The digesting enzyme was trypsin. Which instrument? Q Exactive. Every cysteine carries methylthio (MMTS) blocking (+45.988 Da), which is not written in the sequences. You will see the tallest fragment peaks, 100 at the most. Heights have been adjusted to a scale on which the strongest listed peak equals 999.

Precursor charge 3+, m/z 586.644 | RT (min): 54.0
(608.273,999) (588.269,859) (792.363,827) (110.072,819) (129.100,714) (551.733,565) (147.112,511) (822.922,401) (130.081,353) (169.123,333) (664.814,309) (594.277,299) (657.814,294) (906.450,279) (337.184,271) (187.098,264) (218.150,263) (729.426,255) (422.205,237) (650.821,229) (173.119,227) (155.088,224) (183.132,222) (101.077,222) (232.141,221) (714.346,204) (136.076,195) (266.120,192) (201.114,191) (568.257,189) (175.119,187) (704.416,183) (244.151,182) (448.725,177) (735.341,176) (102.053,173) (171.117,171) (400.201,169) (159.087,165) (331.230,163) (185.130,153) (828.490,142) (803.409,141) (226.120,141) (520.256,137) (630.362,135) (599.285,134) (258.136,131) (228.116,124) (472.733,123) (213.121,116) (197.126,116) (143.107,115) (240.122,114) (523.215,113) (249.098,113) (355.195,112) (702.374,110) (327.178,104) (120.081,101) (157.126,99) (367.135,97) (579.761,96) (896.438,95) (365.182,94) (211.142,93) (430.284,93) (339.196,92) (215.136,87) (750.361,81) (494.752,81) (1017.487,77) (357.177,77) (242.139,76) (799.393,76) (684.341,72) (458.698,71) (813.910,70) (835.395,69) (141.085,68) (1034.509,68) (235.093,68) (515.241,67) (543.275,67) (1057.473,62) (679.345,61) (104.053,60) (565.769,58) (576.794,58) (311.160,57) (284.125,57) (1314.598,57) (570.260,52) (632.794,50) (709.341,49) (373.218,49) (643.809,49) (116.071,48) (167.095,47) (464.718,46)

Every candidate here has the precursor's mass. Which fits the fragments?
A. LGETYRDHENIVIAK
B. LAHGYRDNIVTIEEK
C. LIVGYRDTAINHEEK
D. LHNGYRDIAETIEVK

Answer A: LGETYRDHENIVIAK. A count of matched b and y ions gives 8 for A, 3 for B, 2 for C and 2 for D.

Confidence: firm
Assignments:
m/z 608.273: b10^2+
m/z 110.072: immonium H
m/z 147.112: y1
m/z 822.922: y14^2+
m/z 664.814: b11^2+
m/z 218.150: y2
m/z 714.346: b12^2+
m/z 136.076: immonium Y
m/z 102.053: immonium E
m/z 331.230: y3
m/z 357.177: int(ENI)
m/z 813.910: y14-18^2+
m/z 835.395: b7